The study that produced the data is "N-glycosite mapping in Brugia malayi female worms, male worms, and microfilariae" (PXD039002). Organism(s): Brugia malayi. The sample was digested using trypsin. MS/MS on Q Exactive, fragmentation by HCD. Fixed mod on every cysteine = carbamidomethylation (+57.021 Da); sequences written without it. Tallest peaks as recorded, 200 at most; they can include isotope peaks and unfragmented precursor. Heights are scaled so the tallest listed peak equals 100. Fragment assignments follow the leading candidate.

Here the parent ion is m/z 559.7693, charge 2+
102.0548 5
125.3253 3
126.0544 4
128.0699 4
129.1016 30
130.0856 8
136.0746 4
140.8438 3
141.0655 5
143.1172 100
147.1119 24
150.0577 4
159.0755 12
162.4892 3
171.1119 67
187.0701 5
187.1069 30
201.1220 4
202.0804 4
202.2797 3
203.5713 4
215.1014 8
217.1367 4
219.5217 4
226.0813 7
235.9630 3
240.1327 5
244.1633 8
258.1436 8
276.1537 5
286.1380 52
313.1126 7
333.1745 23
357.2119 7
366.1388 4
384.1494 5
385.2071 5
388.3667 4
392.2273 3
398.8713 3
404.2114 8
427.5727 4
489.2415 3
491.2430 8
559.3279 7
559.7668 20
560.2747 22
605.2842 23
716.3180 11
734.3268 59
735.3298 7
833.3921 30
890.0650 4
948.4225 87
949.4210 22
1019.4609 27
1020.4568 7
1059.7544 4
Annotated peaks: 102.05: imm. E; 129.10: y1-H2O; 130.09: y1-NH3; 141.07: int. SA-H2O; 143.12: a2; 147.11: y1; 159.08: int. SA; 171.11: b2; 187.07: int. AD; 187.11: int. DV-CO; 202.08: int. NS; 215.10: int. DV; 258.14: a3; 276.15: y2; 286.14: b3; 333.17: y3; 357.21: a4; 385.21: b4; 404.21: y4; 491.24: y5; 559.77: parent++; 605.28: y6; 716.32: y7-H2O; 734.33: y7; 735.33: y7 iso1; 833.39: y8; 948.42: y9; 949.42: y9 iso1; 1019.46: y10; 1020.46: y10 iso1
Match: VADVENSAGEK
Assignment confidence: 0.99
Alternatives: -
Modifications: none
Formula: C45H75N13O20
Cleavages seen: 10 of 10
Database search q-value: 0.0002
From protein: Uncharacterized protein (Bm10580, A0A4E9FNS9)
Precursor neutral mass: 1117.524 Da